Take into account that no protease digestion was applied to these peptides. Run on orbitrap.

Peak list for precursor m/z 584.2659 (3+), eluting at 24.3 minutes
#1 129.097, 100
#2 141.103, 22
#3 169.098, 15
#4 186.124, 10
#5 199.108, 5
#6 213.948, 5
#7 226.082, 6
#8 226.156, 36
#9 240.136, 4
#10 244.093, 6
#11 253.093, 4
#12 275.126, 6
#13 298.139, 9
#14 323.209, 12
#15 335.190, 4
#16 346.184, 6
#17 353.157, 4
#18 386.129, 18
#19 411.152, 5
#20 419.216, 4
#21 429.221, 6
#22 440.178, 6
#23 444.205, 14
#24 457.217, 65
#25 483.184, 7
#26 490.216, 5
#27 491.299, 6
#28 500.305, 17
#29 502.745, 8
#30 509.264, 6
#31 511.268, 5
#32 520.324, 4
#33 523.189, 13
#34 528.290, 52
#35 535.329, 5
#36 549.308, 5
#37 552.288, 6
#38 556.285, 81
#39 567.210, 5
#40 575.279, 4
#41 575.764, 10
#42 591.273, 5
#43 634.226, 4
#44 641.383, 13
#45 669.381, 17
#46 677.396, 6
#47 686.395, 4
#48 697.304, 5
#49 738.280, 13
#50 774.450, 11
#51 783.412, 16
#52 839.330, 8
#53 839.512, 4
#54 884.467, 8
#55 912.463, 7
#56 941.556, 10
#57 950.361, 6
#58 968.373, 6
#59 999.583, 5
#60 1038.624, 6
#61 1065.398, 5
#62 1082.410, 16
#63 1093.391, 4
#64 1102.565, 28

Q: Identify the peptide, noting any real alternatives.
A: RDGQVINETSQHHDD [99%]

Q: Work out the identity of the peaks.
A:
| m/z | ion |
|---|---|
| 386.129 | y_3 |
| 523.189 | y_4 |
| 738.280 | y_6 |
| 839.330 | y_7 |
| 968.373 | y_8 |
| 1082.410 | y_9 |
| 457.217 | b_4 |
| 556.285 | b_5 |
| 669.381 | b_6 |
| 335.190 | b_6++ |
| 783.412 | b_7 |
| 912.463 | b_8 |
| 253.093 | y_4-H2O++ |
| 634.226 | y_5-NH3 |
| 950.361 | y_8-H2O |
| 1065.398 | y_9-NH3 |
| 429.221 | a_4 |
| 528.290 | a_5 |
| 353.157 | internal-SQH |
| 490.216 | internal-SQHH |

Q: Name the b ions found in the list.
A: b4, b5, b6, b7 and b8.

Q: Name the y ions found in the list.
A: y3, y4, y6, y7, y8 and y9.

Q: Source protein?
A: Vimentin (VIM, P08670), residues 450 to 464.

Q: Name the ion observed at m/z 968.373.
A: What appears at m/z 968.373 is y_8, namely the last 8 residues (ETSQHHDD), charge 1+.